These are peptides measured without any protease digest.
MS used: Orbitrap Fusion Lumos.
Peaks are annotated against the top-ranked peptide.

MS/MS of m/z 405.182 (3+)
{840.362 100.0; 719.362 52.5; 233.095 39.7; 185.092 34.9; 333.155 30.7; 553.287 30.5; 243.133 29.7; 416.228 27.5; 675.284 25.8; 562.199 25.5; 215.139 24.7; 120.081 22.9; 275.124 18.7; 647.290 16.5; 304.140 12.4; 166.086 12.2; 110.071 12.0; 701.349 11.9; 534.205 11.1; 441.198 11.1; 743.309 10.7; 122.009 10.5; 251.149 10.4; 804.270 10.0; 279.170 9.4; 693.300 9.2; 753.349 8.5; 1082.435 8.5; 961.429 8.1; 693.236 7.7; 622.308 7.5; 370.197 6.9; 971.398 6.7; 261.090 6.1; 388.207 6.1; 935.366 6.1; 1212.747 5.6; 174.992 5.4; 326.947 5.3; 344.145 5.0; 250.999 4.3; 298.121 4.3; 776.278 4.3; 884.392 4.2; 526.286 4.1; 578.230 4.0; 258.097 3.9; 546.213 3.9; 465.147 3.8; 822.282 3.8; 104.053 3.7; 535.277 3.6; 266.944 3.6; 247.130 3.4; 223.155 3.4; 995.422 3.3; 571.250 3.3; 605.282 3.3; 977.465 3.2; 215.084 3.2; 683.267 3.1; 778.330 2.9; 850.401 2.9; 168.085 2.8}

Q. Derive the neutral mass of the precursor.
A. 1212.524 Da, the result of (m/z minus 1.00728) times 3.

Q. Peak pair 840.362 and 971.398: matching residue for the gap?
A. gap=131.036; residue=methionine (M); residue mass=131.040

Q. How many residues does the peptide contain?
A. Number of residues: 10.

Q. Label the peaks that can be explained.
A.
ion	m/z
Imm-M	104.053
Imm-F	120.081
a2	215.139
b2	243.133
y6-H2O	675.284
y6	693.300
y7	840.362
y8	971.398
b8	995.422
b9	1082.435

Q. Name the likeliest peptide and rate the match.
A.
1) IEMFSEEESL (confidence 90%)